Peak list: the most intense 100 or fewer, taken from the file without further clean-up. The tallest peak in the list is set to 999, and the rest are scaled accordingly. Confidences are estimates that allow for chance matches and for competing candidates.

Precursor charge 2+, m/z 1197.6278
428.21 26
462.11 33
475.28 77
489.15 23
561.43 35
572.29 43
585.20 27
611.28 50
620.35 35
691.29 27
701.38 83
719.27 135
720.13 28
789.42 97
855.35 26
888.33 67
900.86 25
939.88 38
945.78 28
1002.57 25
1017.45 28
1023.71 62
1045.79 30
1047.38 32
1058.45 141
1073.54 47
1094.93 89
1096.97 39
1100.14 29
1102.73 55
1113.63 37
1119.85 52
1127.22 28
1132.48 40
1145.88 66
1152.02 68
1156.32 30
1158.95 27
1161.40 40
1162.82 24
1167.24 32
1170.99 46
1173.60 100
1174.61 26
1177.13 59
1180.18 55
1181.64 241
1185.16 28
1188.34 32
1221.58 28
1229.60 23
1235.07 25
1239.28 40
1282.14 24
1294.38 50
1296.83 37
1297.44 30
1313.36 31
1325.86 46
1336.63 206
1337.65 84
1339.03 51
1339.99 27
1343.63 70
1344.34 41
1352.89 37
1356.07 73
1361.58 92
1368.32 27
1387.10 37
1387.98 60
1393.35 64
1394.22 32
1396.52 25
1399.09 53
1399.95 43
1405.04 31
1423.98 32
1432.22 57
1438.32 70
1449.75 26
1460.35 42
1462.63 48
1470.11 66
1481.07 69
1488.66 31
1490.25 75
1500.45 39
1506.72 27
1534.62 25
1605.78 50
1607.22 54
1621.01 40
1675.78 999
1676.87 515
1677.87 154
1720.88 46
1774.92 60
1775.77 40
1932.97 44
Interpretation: LFETEVPEIYDGIVDIVSISR
Reliability: secure
Molecular formula: C109H172N24O36
Cleavages seen: 9 of 20
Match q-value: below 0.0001
Protein match: Transcription termination/antitermination protein NusA (nusA, A0AAC9QXR9)
Location: 207-227
Observed mass: 2393.241 Da
Residues whose order the peaks leave open: L1-E5, P7-E8, D11-I13, I16-V17, S18-R21
Fragment matches: y4 at 462.11; b5 at 620.35; a6 at 691.29; b6-H2O at 701.38; b6 at 719.27; b6 isotope at 720.13; y7 at 789.42; b9 or y10 at 1058.45; y11 at 1173.60; y11 isotope at 1174.61; b10 at 1221.58; y12 at 1336.63; y12 isotope at 1337.65; y13 at 1449.75; b13-H2O at 1488.66; b13 at 1506.72; b14 at 1605.78; y15 at 1675.78; y15 isotope at 1676.87; b15 at 1720.88; y16 at 1774.92; y16 isotope at 1775.77; b17 at 1932.97

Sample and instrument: The sample analysed here came from Eubacterium limosum. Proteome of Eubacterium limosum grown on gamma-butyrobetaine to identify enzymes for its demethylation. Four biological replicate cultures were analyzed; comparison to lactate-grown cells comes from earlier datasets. Sample details: strain: ATCC 8486; genome: CP019962.1; material: cells; treatment: gamma-butyrobetaine as growth substrate; dose: 50 mM; medium: defined anaerobic low salt medium. Digestion of the proteins employed trypsin. MS used: Orbitrap Fusion. Fragment m/z values are accurate only to about 0.5.